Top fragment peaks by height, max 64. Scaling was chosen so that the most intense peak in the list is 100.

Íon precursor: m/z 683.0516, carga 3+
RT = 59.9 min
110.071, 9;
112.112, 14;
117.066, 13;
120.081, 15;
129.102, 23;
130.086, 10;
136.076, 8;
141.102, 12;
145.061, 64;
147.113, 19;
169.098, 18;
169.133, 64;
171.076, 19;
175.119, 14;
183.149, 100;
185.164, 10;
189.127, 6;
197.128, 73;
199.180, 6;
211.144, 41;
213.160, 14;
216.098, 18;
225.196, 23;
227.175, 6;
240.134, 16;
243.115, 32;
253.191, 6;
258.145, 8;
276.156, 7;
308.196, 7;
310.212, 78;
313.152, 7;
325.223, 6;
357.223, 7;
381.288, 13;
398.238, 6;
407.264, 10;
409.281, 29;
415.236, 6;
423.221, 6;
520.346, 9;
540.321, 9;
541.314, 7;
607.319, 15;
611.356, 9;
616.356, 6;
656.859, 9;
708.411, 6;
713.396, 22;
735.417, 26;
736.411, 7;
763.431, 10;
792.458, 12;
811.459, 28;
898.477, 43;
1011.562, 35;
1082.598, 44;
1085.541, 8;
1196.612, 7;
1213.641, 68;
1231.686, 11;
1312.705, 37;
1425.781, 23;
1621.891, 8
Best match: SGAPLPVLVMALYGRVFEK [firm, 99%]
Modifications: none
Formula: C96H155N23O24S
Calculated mass: 2046.1336 Da
Mass error: -0.3 ppm
Intensity explained: 82%
Neutral mass: 2046.133 Da
Residues whose order the peaks leave open: S1-G2, P6-V7, G14-R15
Labelled peaks:
110.071, 9 "unassigned";
112.112, 14 "unassigned";
117.066, 13 "a2";
120.081, 15 "immonium F";
129.102, 23 "y1-H2O";
130.086, 10 "y1-NH3";
136.076, 8 "immonium Y";
141.102, 12 "int(AP-CO)";
145.061, 64 "b2";
147.113, 19 "y1";
169.098, 18 "int(AP)";
169.133, 64 "int(PV-CO)";
171.076, 19 "unassigned";
175.119, 14 "unassigned";
183.149, 100 "int(PL-CO)";
185.164, 10 "int(VL-CO)";
189.127, 6 "unassigned";
197.128, 73 "int(PV)";
199.180, 6 "unassigned";
211.144, 41 "int(PL)";
213.160, 14 "int(VL)";
216.098, 18 "b3";
225.196, 23 "unassigned";
227.175, 6 "unassigned";
240.134, 16 "unassigned";
243.115, 32 "unassigned";
253.191, 6 "unassigned";
258.145, 8 "y2-H2O";
276.156, 7 "y2";
308.196, 7 "int(PLP)";
310.212, 78 "int(LPV)";
313.152, 7 "b4";
325.223, 6 "unassigned";
357.223, 7 "unassigned";
381.288, 13 "unassigned";
398.238, 6 "unassigned";
407.264, 10 "int(PLPV)";
409.281, 29 "int(PVLV)";
415.236, 6 "int(LVMA)";
423.221, 6 "y3";
520.346, 9 "int(PLPVL)";
540.321, 9 "int(PVLVM)";
541.314, 7 "unassigned";
607.319, 15 "y10 2+";
611.356, 9 "y16 3+";
616.356, 6 "unassigned";
656.859, 9 "y11 2+";
708.411, 6 "unassigned";
713.396, 22 "y12 2+";
735.417, 26 "y6";
736.411, 7 "unassigned";
763.431, 10 "b15 2+";
792.458, 12 "unassigned";
811.459, 28 "y14 2+";
898.477, 43 "y7";
1011.562, 35 "y8";
1082.598, 44 "y9";
1085.541, 8 "unassigned";
1196.612, 7 "y10-NH3";
1213.641, 68 "y10";
1231.686, 11 "unassigned";
1312.705, 37 "y11";
1425.781, 23 "y12";
1621.891, 8 "y14"

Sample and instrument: Recorded for this sample: run type: standard. The experiment used HCD for fragmentation. Material: synthetic peptides.